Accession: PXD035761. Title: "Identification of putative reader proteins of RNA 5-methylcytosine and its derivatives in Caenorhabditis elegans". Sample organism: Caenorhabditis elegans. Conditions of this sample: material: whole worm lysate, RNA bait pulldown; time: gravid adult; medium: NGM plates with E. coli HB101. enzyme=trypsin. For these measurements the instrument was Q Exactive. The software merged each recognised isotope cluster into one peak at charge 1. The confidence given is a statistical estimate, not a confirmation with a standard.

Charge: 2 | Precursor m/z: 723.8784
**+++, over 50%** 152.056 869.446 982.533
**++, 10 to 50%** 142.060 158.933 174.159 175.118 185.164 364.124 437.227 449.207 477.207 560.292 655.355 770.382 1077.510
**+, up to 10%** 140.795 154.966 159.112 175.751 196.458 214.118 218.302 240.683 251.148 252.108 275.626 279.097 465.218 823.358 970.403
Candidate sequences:
1. VNNHLVDVFYAR: 99%
Mass error: +0.5 ppm | Matched intensity: 43% | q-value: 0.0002 | Species: Caenorhabditis elegans | Residues the ladder does not order: V1-N2, V8-A11
Peak assignments:
* 175.118 = y(1)
* 214.118 = b(2)
* 251.148 = internal HL
* 252.108 = internal NH
* 437.227 = b(8)-H2O(2+)
* 465.218 = b(4)
* 560.292 = y(9)(2+)
* 655.355 = y(5)
* 770.382 = y(6)
* 869.446 = y(7)
* 982.533 = y(8)